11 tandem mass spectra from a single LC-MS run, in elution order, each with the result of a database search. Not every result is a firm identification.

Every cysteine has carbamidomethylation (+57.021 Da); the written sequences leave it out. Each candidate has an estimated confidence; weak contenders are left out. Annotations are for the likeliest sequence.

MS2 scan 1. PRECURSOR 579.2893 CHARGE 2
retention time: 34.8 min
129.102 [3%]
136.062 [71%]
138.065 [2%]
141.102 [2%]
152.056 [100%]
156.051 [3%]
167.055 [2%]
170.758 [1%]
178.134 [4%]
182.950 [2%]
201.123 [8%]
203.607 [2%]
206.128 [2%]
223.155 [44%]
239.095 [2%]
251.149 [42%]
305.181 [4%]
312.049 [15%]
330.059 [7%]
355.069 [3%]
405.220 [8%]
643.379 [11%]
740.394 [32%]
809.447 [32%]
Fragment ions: 305.181 [y3 +GTK] | 643.379 [y6 +PQL] | 251.149 [b2 +HL] | 129.102 [y1-H2O] | 809.447 [y8-H3PO4] | 223.155 [a2]
Match: HLPS[Phospho]PQLGTK (fairly confident, 90%)
Mods: phosphorylation on S4; Bonds covered: 3 of 9; Protein match: Pleckstrin homology domain-containing family A member 4 (PLEKHA4, Q9H4M7); Order not fixed by the main ion series: H1-L2, P3-S4, P5-L7, G8-K10

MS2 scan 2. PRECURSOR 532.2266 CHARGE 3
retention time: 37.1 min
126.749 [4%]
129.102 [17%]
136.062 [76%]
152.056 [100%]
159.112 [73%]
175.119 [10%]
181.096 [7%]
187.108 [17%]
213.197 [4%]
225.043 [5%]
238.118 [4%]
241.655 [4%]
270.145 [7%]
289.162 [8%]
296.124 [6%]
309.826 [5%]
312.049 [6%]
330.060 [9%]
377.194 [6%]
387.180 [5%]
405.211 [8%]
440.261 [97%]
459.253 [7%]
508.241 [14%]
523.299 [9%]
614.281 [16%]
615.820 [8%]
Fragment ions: 175.119 [y1 +R] | 440.261 [y4 +PPA] | 508.241 [y9^2+] | 614.281 [y11^2+ +PD] | 187.108 [b2 +SV] | 523.299 [y5-H3PO4] | 459.253 [y9-H3PO4^2+] | 270.145 [b3-H3PO4] | 159.112 [a2]
Match: SVT[Phospho]PDSLGHT[Phospho]PPAR (leaning, 75%); SVT[Phospho]PDS[Phospho]LGHTPPAR (doubtful, 10%); S[Phospho]VTPDSLGHT[Phospho]PPAR (doubtful, 5%)
The site of the modification is ambiguous.
Protein match: Insulin receptor substrate 1 (IRS1, P35568)

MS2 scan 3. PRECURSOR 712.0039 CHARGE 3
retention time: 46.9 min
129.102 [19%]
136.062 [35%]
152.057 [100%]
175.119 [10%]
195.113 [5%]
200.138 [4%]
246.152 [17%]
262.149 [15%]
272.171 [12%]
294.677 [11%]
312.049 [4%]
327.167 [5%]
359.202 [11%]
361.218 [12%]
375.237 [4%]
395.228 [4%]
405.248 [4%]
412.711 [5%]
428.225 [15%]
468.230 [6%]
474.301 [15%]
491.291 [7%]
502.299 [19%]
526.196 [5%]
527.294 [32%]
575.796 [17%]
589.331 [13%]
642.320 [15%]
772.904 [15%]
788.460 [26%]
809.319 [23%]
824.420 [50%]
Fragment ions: 175.119 [y1 +R] | 272.171 [y2 +P] | 359.202 [y3 +S] | 526.196 [y4 +S[Phospho]] | 200.138 [b2 +KA] | 491.291 [b5 +PPP] | 246.152 [b5^2+] | 294.677 [b6^2+ +P] | 788.460 [b8 +IS] | 428.225 [y4-H3PO4] | 527.294 [y5-H3PO4] | 642.320 [y6-H3PO4] | 809.319 [y7-H3PO4] | 327.167 [int. PTQ] | 395.228 [int. PPIS] | 405.248 [int. PPPI] | 502.299 [int. PPPPI] | 589.331 [int. PPPPIS]
Match: KAPPPPISPTQLS[Phospho]DVS[Phospho]SPR (leaning, 80%); KAPPPPISPTQLS[Phospho]DVSS[Phospho]PR (doubtful, 15%)
The site of the modification is ambiguous.
Protein match: Ankycorbin (RAI14, Q9P0K7)

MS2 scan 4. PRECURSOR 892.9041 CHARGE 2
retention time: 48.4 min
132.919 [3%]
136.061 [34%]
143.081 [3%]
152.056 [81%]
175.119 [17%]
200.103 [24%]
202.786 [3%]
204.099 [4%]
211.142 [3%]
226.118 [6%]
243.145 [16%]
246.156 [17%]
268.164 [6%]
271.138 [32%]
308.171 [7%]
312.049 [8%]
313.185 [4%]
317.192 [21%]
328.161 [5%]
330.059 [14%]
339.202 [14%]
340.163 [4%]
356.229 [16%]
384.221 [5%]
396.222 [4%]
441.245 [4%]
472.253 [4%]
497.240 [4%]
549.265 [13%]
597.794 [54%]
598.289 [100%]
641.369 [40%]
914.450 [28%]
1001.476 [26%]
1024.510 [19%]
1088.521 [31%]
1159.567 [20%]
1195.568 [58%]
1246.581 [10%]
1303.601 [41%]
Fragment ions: 175.119 [y1 +R] | 246.156 [y2 +A] | 317.192 [y3 +A] | 641.369 [y6 +PNL] | 143.081 [b2 +AA] | 200.103 [b3 +G] | 271.138 [b4 +A] | 384.221 [b5 +L] | 441.245 [b6 +G] | 914.450 [y9-H3PO4] | 1001.476 [y10-H3PO4] | 1088.521 [y11-H3PO4] | 1246.581 [y13-H3PO4] | 1303.601 [y14-H3PO4] | 243.145 [a4] | 356.229 [a5] | 313.185 [int. AGAL] | 396.222 [int. PNLA]
Match: AAGALGSASSGS[Phospho]M[Oxidation]PNLAAR (leaning, 80%); AAGALGSASS[Phospho]GSM[Oxidation]PNLAAR (doubtful, 15%)
The site of the modification is ambiguous.
Protein match: FERM domain-containing protein 4A (FRMD4A, Q9P2Q2)

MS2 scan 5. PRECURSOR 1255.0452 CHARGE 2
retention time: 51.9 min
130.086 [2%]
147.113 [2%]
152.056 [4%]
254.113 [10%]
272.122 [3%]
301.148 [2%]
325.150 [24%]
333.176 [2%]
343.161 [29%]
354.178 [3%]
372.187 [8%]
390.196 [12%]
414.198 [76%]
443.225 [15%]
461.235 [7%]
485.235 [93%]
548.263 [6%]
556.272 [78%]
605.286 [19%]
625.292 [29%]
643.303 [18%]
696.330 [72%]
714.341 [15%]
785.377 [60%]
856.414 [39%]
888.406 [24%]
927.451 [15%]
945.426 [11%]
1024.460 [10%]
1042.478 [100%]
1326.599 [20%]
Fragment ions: 147.113 [y1 +K] | 333.176 [y3 +GE] | 390.196 [y4 +G] | 461.235 [y5 +A] | 548.263 [y6 +S] | 605.286 [y7 +G] | 888.406 [y10 +PGE] | 945.426 [y11 +G] | 1042.478 [y12 +P] | 272.122 [b3 +[Acetyl]-AAS] | 343.161 [b4 +A] | 414.198 [b5 +A] | 485.235 [b6 +A] | 556.272 [b7 +A] | 643.303 [b8 +S] | 714.341 [b9 +A] | 785.377 [b10 +A] | 856.414 [b11 +A] | 927.451 [b12 +A] | 130.086 [y1-NH3] | 372.187 [y4-H2O] | 443.225 [y5-H2O] | 1024.460 [y12-H2O] | 1326.599 [y16-H3PO4] | 254.113 [b3-H2O] | 325.150 [b4-H2O] | 625.292 [b8-H2O] | 696.330 [b9-H2O] | 301.148 [int. ASAA]
Match: [Acetyl]-AASAAAASAAAASAASGS[Phospho]PGPGEGSAGGEK (leaning, 75%); [Acetyl]-AASAAAASAAAASAAS[Phospho]GSPGPGEGSAGGEK (doubtful, 20%)
The site of the modification is ambiguous.
Protein match: Transcription intermediary factor 1-beta (TRIM28, Q13263)

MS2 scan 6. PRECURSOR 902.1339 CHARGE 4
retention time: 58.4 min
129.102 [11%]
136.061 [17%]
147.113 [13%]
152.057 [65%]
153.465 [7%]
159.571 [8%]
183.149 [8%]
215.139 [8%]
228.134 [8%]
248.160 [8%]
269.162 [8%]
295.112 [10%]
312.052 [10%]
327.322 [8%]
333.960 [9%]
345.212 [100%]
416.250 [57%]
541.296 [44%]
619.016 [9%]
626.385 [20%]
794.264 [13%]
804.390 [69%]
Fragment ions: 147.113 [y1 +K] | 248.160 [y2 +T] | 345.212 [y3 +P] | 416.250 [y4 +A] | 626.385 [y6 +PI] | 295.112 [b2 +YM] | 129.102 [y1-H2O] | 228.134 [int. VQ]
Match: YMAENPTAGVVQEEEEDNLEYDS[Phospho]DGNPIAPTK (doubtful, 30%); YMAENPTAGVVQEEEEDNLEY[Phospho]DSDGNPIAPTK (doubtful, 20%); YMAENPT[Phospho]AGVVQEEEEDNLEYDSDGNPIAPTK (doubtful, 10%)
The site of the modification is ambiguous.

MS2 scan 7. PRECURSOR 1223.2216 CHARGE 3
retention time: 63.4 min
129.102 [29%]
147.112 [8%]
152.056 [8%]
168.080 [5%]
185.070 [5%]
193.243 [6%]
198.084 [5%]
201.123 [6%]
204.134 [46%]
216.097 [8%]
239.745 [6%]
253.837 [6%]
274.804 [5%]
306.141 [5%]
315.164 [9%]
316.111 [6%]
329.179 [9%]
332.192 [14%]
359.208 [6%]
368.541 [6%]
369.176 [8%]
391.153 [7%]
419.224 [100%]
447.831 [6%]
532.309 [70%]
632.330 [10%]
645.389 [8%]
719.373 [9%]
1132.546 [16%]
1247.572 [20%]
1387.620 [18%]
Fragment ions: 147.112 [y1 +K] | 204.134 [y2 +G] | 332.192 [y3 +Q] | 419.224 [y4 +S] | 532.309 [y5 +L] | 645.389 [y6 +I] | 1132.546 [y10] | 1247.572 [y11 +D] | 632.330 [b5] | 719.373 [b6 +S] | 129.102 [y1-H2O] | 315.164 [y3-NH3] | 1387.620 [y13-H3PO4] | 201.123 [int. LS] | 216.097 [int. SQ] | 316.111 [int. AED] | 329.179 [int. ISQ]
Match: KFQDLSEGSSISQLSFAEDIS[Phospho]ADEDDQILSQGK (tentative, 40%); KFQDLSEGSSIS[Phospho]QLSFAEDISADEDDQILSQGK (doubtful, 10%); KFQDLSEGSSISQLS[Phospho]FAEDISADEDDQILSQGK (doubtful, 10%); KFQDLSEGSS[Phospho]ISQLSFAEDISADEDDQILSQGK (doubtful, 10%)
The site of the modification is ambiguous.

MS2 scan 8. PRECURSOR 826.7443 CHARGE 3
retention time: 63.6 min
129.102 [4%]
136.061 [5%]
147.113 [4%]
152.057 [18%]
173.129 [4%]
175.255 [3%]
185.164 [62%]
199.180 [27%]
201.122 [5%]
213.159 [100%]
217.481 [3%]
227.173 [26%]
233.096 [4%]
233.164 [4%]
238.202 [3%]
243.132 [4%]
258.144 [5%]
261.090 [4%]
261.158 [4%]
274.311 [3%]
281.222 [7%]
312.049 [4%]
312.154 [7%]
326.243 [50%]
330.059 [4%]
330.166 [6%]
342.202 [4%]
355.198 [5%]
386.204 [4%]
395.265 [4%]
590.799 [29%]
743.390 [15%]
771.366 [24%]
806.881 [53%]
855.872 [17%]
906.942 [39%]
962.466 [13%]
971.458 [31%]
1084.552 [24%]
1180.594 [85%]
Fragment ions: 147.113 [y1 +K] | 743.390 [y6] | 855.872 [y14^2+] | 213.159 [b2 +VL] | 326.243 [b3 +L] | 129.102 [y1-H2O] | 258.144 [y2-H2O] | 386.204 [y3-H2O] | 1180.594 [y10-H3PO4] | 590.799 [y10-H3PO4^2+] | 771.366 [y13-H3PO4^2+] | 806.881 [y14-H3PO4^2+] | 906.942 [y16-H3PO4^2+] | 971.458 [y17-H3PO4^2+] | 1084.552 [y19-H3PO4^2+] | 185.164 [a2] | 173.129 [int. SL-CO] | 199.180 [int. LL-CO] | 201.122 [int. SL] | 227.173 [int. LL] | 233.096 [int. TM] | 243.132 [int. IE] | 261.090 [int. ME] | 312.154 [int. IES-H2O] | 330.166 [int. IES]
Match: VLLIESLATMEPDS[Phospho]RPELQEK (fairly confident, 90%)
Mods: phosphorylation on S14; Bonds covered: 5 of 20; Protein match: Proteasome adapter and scaffold protein ECM29 (ECPAS, Q5VYK3); Order not fixed by the main ion series: V1-L2, I4-L7, A8-R15, P16-E20

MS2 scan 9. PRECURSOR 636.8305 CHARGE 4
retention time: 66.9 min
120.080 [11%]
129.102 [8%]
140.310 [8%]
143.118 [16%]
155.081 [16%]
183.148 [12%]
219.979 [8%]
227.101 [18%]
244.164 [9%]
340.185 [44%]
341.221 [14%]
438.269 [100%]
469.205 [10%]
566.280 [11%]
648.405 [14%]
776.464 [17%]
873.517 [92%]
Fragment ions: 244.164 [y2 +PK] | 341.221 [y3 +P] | 438.269 [y4 +P] | 648.405 [y6 +PL] | 776.464 [y8 +GA] | 873.517 [y9 +P] | 129.102 [y1-H2O] | 143.118 [a2] | 155.081 [int. PG] | 227.101 [int. PE] | 340.185 [int. PEL] | 566.280 [int. PEPEL]
Match: GIPLATGDTS[Phospho]PEPELLPGAPLPPPK (leaning, 70%); GIPLATGDT[Phospho]SPEPELLPGAPLPPPK (doubtful, 10%); GIPLAT[Phospho]GDTSPEPELLPGAPLPPPK (doubtful, 10%)
The site of the modification is ambiguous.
Protein match: Eukaryotic translation initiation factor 3 subunit G (EIF3G, O75821)

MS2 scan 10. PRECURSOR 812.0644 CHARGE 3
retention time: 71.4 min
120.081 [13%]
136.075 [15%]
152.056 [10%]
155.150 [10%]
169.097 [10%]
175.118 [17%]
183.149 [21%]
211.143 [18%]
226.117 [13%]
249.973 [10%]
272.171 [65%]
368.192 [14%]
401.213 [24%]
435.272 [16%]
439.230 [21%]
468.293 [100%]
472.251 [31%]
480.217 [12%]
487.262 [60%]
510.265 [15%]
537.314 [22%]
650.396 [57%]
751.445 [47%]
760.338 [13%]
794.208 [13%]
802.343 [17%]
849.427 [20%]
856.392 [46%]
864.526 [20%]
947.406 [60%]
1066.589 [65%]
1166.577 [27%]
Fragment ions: 175.118 [y1 +R] | 272.171 [y2 +P] | 468.293 [y4 +PV] | 849.427 [y7 +TLS[Phospho]] | 226.117 [b3 +GPA] | 368.192 [b5 +AA] | 439.230 [b6 +A] | 510.265 [b7 +A] | 947.406 [b11] | 537.314 [y5-H3PO4] | 650.396 [y6-H3PO4] | 751.445 [y7-H3PO4] | 864.526 [y8-H3PO4] | 1066.589 [y10-H3PO4] | 169.097 [int. PA] | 183.149 [int. PL-CO] | 211.143 [int. PL] | 136.075 [Imm-Y]
Match: GPAAAAAGYGCPLLSDLTLS[Phospho]PVPR (confident, 99%)
Mods: phosphorylation on S20; Bonds covered: 9 of 23; Protein match: Transcription factor Gibbin (AHDC1, Q5TGY3); Order not fixed by the main ion series: G1-A3, G8-C11, P12-L17, T18-S20, P21-V22

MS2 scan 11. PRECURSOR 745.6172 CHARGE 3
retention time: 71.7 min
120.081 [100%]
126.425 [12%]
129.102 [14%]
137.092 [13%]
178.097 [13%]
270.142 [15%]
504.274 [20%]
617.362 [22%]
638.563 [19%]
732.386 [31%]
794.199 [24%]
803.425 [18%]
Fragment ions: 504.274 [y4] | 617.362 [y5 +L] | 732.386 [y6 +D] | 803.425 [y7 +A] | 120.081 [Imm-F]
Match: NFS[Phospho]CGS[Phospho]VEFDEADLESLR (tentative, 60%)

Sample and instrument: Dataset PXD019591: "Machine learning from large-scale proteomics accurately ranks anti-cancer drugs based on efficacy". Organism of origin: Homo sapiens. Proteomic and phosphoproteomic profiling of a panel of AML, esophageal and hepatocellular carcinoma cell lines, each grown in three independent cultures, to train a machine learning model that ranks anti-cancer drugs by efficacy. Runs are basal profiles without drug treatment. Urea lysis, trypsin digestion, Oasis HLB desalting, TiO2 phosphopeptide enrichment; LC-MS/MS on Dionex UltiMate 3000 with Q Exactive Plus, 60 min gradient, data-dependent HCD acquisition. Conditions of this sample: material: cancer cell line. Proteins were subjected to digestion with trypsin. Instrument used: Q Exactive Plus.